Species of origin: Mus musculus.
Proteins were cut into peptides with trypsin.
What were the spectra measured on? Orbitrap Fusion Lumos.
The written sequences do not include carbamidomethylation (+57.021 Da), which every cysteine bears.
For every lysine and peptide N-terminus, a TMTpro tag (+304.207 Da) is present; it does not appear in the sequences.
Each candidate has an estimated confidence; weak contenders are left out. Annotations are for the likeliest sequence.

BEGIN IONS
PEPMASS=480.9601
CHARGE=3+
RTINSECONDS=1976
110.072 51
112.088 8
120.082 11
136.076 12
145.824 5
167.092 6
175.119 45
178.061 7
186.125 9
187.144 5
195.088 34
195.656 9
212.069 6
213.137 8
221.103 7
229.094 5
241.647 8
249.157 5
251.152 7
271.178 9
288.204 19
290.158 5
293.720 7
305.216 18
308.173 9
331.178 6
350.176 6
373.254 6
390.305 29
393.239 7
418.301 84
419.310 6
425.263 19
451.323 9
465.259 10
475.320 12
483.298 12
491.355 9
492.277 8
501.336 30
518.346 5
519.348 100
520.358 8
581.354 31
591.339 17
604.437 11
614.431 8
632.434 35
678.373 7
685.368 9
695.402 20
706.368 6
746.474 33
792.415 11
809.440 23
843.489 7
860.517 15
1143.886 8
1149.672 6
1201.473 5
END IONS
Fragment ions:
y1	175.119
y2	288.204
y3	425.263
y3 2+	213.137
y4 2+	241.647
y5	581.354
y6	695.402
y7	809.440
b1	418.301
b2	519.348
b3	632.434
b4	746.474
b5	860.517
y2-NH3	271.178
y4-NH3	465.259
y6-NH3	678.373
y7-NH3	792.415
b2-H2O	501.336
b5-NH3	843.489
a1	390.305
a2	491.355
a3	604.437
internal GH-CO	167.092
internal GH	195.088
internal NN	229.094
internal HL	251.152
internal GHL	308.173
imm(H)	110.072
imm(R-NH3)	112.088
intact tag	305.216
Sequence: ITLNNVGHLR (confidence 99%)
Calculated mass: 1439.8533 Da; Precursor mass error: +3.6 ppm; Backbone bonds with an ion: 9 of 9; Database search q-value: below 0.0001; From protein: G-protein-signaling modulator 1 (Gpsm1, Q6IR34); Species: Mus musculus